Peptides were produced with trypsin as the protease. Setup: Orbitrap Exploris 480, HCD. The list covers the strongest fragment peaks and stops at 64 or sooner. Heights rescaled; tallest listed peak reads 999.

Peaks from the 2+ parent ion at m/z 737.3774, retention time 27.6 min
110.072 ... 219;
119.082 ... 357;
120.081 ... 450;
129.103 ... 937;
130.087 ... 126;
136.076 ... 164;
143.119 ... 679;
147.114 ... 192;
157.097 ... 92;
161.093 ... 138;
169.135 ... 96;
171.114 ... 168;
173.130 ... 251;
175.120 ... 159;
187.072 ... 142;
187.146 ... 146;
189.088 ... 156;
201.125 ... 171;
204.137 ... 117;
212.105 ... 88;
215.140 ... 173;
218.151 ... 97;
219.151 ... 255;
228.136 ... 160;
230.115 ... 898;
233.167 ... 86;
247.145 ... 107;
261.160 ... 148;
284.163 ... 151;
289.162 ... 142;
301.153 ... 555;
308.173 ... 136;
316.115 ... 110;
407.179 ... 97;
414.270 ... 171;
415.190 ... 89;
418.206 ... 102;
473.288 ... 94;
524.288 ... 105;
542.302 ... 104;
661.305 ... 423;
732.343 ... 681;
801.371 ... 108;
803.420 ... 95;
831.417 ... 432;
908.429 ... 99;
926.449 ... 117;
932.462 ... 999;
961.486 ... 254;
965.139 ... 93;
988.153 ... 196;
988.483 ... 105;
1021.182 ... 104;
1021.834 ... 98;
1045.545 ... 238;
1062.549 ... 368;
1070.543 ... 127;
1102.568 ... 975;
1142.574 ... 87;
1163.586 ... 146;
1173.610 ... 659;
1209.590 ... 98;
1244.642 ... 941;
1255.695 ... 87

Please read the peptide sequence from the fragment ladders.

Precursor record: m/z 737.3774 | charge 2+ | neutral mass 1472.740 Da.

The y ladder begins at 19.018 (water plus a proton) and is read from the C-terminus:
y1 175.120: +156.102 = R
y(n) 289.162: +114.042 = tentatively N, or G + G
y(n) 418.206: +129.044 = E
y(n) 661.305: +243.099 = perhaps D + Q, or E + N, or G + W (order unknown)
y(n) 732.343: +71.038 = A
y(n) 831.417: +99.074 = V
y(n) 932.462: +101.045 = T
y(n) 1045.545: +113.083 = L/I
y(n) 1102.568: +57.023 = G
y(n) 1173.610: +71.042 = A
y(n) 1244.642: +71.032 = A
Taking the last y ion from MH+ leaves 229.11 = perhaps Q + T (order unknown)

b series | from N-terminus | start H+ (1.007):
b2 230.115: +229.108 = perhaps Q + T (order unknown)
b3 301.153: +71.038 = A
b(n) 542.302: +241.149 = perhaps L/I + Q (order unknown)

Partial sequence: [229.108 Da]AAGLTVA[243.099 Da]E[114.042 Da]R. Each L may be isoleucine.

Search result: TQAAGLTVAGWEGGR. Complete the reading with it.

TQ accounts for the 229.108 gap (calc. 229.106).
GW accounts for the 243.099 gap (calc. 243.101).
GG accounts for the 114.042 gap (calc. 114.043).
Its calculated mass is 1472.737 Da, and the precursor gives 1472.740.

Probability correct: 0.99
Annotated peaks: 143.119 is internal-GL-CO, 171.114 is internal-GL, 173.130 is internal-TV-CO, 175.120 is y1, 187.072 is internal-EG, 187.146 is internal-LT-CO, 201.125 is internal-TV, 212.105 is b2-H2O, 215.140 is internal-LT, 228.136 is internal-VAG, 230.115 is b2, 289.162 is y3, 301.153 is b3, 418.206 is y4, 524.288 is b6-H2O, 542.302 is b6, 661.305 is y6, 732.343 is y7, 831.417 is y8, 932.462 is y9, 1045.545 is y10, 1102.568 is y11, 1173.610 is y12, 1244.642 is y13